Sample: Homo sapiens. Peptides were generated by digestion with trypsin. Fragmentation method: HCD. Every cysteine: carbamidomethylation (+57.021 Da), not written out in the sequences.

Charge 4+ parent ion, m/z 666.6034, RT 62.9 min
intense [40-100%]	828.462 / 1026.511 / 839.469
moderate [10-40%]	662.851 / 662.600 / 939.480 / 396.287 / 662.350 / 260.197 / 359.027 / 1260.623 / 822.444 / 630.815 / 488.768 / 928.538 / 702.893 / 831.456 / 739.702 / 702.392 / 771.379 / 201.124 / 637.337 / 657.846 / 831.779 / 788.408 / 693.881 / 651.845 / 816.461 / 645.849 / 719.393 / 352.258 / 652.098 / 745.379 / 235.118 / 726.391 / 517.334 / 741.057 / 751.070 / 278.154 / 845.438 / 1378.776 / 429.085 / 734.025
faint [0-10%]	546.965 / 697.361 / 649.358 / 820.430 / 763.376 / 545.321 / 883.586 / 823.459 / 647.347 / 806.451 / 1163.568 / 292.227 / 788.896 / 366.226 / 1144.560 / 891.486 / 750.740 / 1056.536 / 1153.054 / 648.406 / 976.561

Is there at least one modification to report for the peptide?
Yes, report carbamylation on the N-terminus.

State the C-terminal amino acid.
K = lysine.

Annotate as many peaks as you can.
mz,ion
260.197,y2
517.334,y5
719.393,y7
939.480,y9
1026.511,y10
1163.568,y11
1260.623,y12
630.815,y12^2+
750.740,y21^3+
831.456,y23^3+
726.391,b6
839.469,b7
488.768,b8^2+
645.849,b11^2+
702.392,b12^2+
891.486,b16^2+
745.379,b20^3+
1153.054,b21^2+
822.444,b7-NH3
637.337,b11-NH3^2+
693.881,b12-NH3^2+
1144.560,b21-NH3^2+
662.350,precursor-NH3^4+
201.124,int(LS)
235.118,int(PH)
662.600,precursor-NH3^4+ M+1
662.851,precursor-NH3^4+ M+2
702.893,b12^2+ M+1
751.070,y21^3+ M+1

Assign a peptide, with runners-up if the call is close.
[Carbamyl]-QELGRVIHLSNLPHSGYSDSAVLK
Match confidence: 0.99

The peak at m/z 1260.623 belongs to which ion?
The annotation at m/z 1260.623 is y12, which stands for the last 12 residues (PHSGYSDSAVLK), charge 1+.

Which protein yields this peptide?
Matrin-3 (MATR3, P43243), residues 492 to 515.

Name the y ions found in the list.
y2, y5, y7, y9, y10, y11, y12, y21 and y23.